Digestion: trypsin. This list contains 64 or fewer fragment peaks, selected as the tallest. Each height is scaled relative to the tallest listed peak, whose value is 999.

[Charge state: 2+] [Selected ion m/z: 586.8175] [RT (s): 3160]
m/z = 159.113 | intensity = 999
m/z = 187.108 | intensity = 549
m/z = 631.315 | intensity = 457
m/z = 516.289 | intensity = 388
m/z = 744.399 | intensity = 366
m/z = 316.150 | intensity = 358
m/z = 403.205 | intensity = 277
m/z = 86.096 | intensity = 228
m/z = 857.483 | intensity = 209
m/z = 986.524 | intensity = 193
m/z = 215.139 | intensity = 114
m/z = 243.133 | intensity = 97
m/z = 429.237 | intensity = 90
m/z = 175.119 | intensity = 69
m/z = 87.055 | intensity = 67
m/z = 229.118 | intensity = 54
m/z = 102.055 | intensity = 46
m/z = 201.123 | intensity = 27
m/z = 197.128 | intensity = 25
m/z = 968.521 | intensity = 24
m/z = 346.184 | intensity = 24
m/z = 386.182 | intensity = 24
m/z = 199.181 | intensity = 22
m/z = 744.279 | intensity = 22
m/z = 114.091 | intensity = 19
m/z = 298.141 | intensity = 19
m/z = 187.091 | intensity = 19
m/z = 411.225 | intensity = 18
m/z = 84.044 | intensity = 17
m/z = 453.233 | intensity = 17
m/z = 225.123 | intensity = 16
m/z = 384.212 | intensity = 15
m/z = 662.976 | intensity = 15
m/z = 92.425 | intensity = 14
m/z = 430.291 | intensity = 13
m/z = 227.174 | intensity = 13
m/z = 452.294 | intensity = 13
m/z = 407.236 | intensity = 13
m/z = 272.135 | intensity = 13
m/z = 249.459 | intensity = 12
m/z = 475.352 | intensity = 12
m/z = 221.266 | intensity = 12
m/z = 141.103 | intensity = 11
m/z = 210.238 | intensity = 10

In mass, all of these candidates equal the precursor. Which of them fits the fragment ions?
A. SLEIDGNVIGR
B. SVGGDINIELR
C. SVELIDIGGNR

Answer: C
Ion types: b and y; matched: 2 for A, 3 for B and 11 for C.

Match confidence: 99%
Peaks accounted for: imm. E-H2O (84.04) | imm. L/I (86.10) | imm. N (87.06) | imm. E (102.06) | a(2) (159.11) | y(1) (175.12) | b(2) (187.11) | int LI-CO (199.18) | int VE-CO (201.12) | int EL-CO (215.14) | int EL-H2O (225.12) | int LI (227.17) | int VE (229.12) | int EL (243.13) | y(2)-NH3 (272.14) | b(3)-H2O (298.14) | b(3) (316.15) | y(3) (346.18) | y(4)-NH3 (386.18) | y(4) (403.21) | b(4)-H2O (411.23) | b(4) (429.24) | y(5) (516.29) | y(6) (631.32) | y(7) (744.40) | y(8) (857.48) | y(9)-H2O (968.52) | y(9) (986.52)